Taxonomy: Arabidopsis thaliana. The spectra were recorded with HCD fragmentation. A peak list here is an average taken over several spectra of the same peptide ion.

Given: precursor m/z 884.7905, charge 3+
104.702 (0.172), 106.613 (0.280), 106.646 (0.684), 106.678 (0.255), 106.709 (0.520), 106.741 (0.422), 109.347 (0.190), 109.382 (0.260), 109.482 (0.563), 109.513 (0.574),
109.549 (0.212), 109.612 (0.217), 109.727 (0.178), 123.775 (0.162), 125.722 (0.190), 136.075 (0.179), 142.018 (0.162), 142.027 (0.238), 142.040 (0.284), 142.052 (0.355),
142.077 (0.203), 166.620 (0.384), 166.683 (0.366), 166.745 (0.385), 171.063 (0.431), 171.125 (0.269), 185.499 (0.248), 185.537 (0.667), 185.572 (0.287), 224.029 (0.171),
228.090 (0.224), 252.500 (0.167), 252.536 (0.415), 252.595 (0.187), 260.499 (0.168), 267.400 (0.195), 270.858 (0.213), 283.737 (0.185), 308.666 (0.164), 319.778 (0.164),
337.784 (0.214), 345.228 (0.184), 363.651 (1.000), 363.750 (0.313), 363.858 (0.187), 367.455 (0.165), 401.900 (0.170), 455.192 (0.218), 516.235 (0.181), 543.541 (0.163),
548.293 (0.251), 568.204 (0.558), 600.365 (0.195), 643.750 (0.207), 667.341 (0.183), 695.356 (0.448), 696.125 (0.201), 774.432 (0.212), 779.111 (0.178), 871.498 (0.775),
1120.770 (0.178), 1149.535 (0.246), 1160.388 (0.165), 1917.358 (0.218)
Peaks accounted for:
mz,ion
871.50,y9
695.36,b3
548.29,b2
1149.54,b8
774.43,y8
345.23,y3
667.34,a3
Peptide call: [iTRAQ8plex]-N[Deamidated]QFPGANDFGSEVIPGATSLGLR (50%) / [iTRAQ8plex]-NQ[Deamidated]FPGANDFGSEVIPGATSLGLR (40%)
Protein: Glucose-1-phosphate adenylyltransferase small subunit, chloroplastic (APS1, P55228); Species: Arabidopsis thaliana